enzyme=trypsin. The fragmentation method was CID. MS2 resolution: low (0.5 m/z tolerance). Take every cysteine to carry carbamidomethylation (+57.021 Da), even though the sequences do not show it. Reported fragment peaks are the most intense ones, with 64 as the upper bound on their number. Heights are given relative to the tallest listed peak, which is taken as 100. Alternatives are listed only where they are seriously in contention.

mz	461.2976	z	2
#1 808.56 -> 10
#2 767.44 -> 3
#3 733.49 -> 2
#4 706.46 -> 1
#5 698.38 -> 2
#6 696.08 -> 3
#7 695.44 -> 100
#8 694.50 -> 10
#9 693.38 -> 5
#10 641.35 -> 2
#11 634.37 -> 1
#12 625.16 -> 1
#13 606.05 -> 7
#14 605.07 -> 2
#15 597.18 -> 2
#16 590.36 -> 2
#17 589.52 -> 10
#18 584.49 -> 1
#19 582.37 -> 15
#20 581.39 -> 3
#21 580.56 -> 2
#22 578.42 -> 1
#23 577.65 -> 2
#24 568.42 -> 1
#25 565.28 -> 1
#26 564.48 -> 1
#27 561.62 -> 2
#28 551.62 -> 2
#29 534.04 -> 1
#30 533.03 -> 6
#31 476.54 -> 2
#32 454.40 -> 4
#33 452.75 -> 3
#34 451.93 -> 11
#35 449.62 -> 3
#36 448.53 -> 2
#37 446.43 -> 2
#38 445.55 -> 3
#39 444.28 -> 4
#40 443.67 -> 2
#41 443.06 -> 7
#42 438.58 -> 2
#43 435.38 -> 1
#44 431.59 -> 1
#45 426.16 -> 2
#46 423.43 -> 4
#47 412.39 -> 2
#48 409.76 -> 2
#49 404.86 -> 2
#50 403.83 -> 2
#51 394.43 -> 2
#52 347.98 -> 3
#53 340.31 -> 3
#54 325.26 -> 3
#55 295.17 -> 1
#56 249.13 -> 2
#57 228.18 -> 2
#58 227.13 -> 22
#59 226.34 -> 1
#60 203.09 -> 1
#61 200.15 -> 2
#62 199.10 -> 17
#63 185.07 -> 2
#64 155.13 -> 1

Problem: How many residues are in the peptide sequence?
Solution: 8 amino acid residues.

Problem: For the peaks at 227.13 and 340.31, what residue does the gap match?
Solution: The gap equals 113.18 and corresponds to leucine or isoleucine (L/I), which has a residue mass of 113.08.

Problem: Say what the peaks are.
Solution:
325.26: y3 +GIK(+8.01)
454.40: y4 +E
582.37: y5 +Q
695.44: y6 +I
808.56: y7 +L
227.13: b2 +IL
340.31: b3 +I
767.44: b7
199.10: a2

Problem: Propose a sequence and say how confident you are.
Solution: ILIQEGIK(+8.01)
Assignment confidence: firm, 99%

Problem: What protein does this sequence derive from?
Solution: Putative TrmH family tRNA/rRNA methyltransferase (NWMN_0494, Q9AGT0), residues 25 to 32.